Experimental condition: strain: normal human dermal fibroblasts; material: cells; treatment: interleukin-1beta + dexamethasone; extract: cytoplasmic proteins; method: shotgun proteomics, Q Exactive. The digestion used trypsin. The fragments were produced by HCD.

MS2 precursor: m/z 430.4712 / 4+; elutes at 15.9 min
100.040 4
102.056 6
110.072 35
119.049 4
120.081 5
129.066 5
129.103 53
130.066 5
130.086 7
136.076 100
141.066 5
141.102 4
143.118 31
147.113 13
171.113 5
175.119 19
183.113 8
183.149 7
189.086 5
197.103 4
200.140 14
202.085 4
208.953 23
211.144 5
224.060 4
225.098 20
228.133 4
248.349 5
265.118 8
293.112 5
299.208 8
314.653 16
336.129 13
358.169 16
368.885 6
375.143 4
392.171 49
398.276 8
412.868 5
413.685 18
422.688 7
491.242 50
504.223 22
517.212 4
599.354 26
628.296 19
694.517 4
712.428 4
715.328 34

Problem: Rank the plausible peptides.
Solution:
1. KGLVSGGLYESHVGC(cam)R (confidence 99%)

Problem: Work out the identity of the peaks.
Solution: 136.08 immonium Y; 491.24 y4; 392.17 y3; 110.07 immonium H; 715.33 y6; 143.12 internal GL-CO; 599.35 b7; 504.22 y8^2+; 225.10 internal SH; 628.30 y5; 175.12 y1; 413.69 y7-H2O^2+; 314.65 y5^2+; 358.17 y6^2+; 398.28 b4; 299.21 b3; 265.12 internal YE-CO; 422.69 y7^2+; 102.06 immonium E; 293.11 internal YE; 171.11 internal GL; 712.43 b8; 197.10 internal SH-CO; 141.10 b3-H2O^2+; 375.14 y3-NH3; 228.13 internal GGL

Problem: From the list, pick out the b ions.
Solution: b3, b4, b7 and b8.